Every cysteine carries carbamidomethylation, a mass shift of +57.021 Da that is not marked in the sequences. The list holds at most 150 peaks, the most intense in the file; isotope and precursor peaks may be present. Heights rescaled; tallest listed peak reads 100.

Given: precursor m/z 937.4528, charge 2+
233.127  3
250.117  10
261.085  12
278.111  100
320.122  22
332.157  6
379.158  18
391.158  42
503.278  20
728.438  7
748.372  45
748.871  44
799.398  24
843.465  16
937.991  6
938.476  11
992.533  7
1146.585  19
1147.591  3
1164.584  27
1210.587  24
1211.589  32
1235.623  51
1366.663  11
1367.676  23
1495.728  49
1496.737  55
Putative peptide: NYTPYAGDASFLAGPTTK
Est. probability: 90%
Modified residues: none; Precursor error: +0.9 ppm; Intensity explained: 65%; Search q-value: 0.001; Measured neutral mass: 1872.891 Da; Order taken from the database: N1-Y2, P4-Y5, G7-D8, A9-A13, G14-K18
Identified fragments: 250.12 [a2]; 261.09 [b2-NH3]; 278.11 [b2]; 332.16 [int. PYA]; 379.16 [b3]; 503.28 [y5]; 748.37 [y15^2+]; 748.87 [y15^2+ iso1]; 992.53 [y10]; 1164.58 [y12]; 1235.62 [y13]; 1495.73 [y15]; 1496.74 [y15 iso1]

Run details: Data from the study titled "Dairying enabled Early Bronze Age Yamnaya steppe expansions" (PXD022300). Sample conditions: organism: Homo sapiens; material: dental calculus (ancient). Proteolysis: trypsin. The instrument used was Q Exactive HF.